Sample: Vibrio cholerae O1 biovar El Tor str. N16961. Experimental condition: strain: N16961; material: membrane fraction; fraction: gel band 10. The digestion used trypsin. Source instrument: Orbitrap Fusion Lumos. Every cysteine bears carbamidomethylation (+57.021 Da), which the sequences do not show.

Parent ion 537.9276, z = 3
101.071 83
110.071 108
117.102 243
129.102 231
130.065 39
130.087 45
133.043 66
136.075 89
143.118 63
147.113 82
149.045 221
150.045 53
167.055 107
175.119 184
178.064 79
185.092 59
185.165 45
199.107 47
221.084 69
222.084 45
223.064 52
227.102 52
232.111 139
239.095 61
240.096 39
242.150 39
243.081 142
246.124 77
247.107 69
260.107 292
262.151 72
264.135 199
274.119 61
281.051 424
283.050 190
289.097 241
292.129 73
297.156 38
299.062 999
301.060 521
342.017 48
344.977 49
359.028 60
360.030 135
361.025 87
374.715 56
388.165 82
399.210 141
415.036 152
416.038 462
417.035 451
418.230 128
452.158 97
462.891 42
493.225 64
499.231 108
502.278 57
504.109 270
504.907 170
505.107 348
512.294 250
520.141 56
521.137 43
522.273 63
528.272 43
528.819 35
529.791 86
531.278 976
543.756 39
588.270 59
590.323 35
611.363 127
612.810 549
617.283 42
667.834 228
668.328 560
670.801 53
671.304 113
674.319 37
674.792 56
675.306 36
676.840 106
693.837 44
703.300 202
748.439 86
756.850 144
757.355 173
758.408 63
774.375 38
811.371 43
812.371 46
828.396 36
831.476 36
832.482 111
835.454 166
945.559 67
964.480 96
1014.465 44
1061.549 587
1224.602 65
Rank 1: VCQYPESHVLHSR - very strong, 99%
Modified residues: only the fixed ones | Chemical formula: C69H106N22O21S | Monoisotopic mass: 1610.7624 Da | Intensity explained: 40% | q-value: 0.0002 | Protein: 2-oxoglutarate dehydrogenase E1 component (VC_2087, Q9KQB3) | Residues: 564-576 | Observed mass: 1610.761 Da
Fragment ions:
- y1, 175.119
- y2, 262.151
- y3, 399.210
- y4, 512.294
- y5, 611.363
- y6^2, 374.715
- y7, 835.454
- y7^2, 418.230
- y9, 1061.549
- y9^2, 531.278
- y10, 1224.602
- y10^2, 612.810
- y11^2, 676.840
- y12^2, 756.850
- y12^3, 504.907
- b2, 260.107
- b3, 388.165
- y9-18^2, 522.273
- y11-18^2, 667.834
- y11-17^2, 668.328
- a2, 232.111
- int CQY, 452.158
- imm Q, 101.071
- imm H, 110.071
- imm C(cam), 133.043
- imm Y, 136.075
- y12^2 isotope, 757.355